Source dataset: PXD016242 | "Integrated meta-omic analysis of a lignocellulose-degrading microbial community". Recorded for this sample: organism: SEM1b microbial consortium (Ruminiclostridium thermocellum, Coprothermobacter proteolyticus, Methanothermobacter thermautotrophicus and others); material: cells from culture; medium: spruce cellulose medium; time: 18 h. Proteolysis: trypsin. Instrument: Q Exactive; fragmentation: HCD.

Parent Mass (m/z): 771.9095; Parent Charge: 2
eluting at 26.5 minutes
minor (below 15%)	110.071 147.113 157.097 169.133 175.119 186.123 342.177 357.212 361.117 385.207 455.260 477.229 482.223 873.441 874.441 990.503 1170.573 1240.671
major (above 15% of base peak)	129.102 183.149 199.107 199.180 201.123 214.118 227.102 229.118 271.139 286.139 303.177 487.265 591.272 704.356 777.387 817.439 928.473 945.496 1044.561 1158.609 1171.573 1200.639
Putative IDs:
1) DLGVNVQIINNTDK (confidence 99%)
Calculated monoisotopic mass: 1541.8049 Da
Share of listed intensity explained: 72%
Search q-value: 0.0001
From protein: Uncharacterized protein (Cthe_1101, A3DEF4)
Residues: 382-395
Organism: Acetivibrio thermocellus
Observed mass: 1541.804 Da
Residues the ladder does not order: D1-L2, N11-D13
Fragment matches: 147.113 [y1] | 477.229 [y4] | 591.272 [y5] | 704.356 [y6] | 817.439 [y7] | 945.496 [y8] | 1044.561 [y9] | 1158.609 [y10] | 229.118 [b2] | 286.139 [b3] | 385.207 [b4] | 129.102 [y1-H2O] | 928.473 [y8-NH3] | 482.223 [b5-NH3] | 201.123 [a2] | 357.212 [a4] | 157.097 [internal GV] | 186.123 [internal VN-CO] | 214.118 [internal VN] | 271.139 [internal GVN] | 342.177 [internal NVQ] | 455.260 [internal NVQI]